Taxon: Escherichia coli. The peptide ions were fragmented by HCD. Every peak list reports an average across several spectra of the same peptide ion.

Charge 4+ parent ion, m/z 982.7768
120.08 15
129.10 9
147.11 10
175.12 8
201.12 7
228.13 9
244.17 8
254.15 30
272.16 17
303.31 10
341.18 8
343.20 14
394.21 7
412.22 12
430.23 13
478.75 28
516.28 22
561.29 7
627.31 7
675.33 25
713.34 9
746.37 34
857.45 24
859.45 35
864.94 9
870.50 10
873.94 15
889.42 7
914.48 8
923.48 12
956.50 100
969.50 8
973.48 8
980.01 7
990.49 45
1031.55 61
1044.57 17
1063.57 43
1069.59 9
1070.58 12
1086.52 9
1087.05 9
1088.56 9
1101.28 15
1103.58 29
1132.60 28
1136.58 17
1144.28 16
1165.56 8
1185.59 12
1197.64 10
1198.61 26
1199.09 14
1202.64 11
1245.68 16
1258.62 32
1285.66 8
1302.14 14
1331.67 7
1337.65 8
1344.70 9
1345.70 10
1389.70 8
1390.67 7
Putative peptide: VFNADKTYFVLNGTSSSNKVVLNALLTPGDLVLFDR
Probability: 0.90
Molecular formula: C179H283N45O54; Theoretical neutral mass: 3927.0782 Da; Species: Escherichia coli
Assigned peaks:
1031.55	y9
1132.60	y10
857.45	b24^3+
516.28	y9^2+
1136.58	b21^2+
1245.68	y11
120.08	imm(F)
1185.59	b10
1086.52	b9
1087.05	b20^2+
175.12	y1
1285.66	b24^2+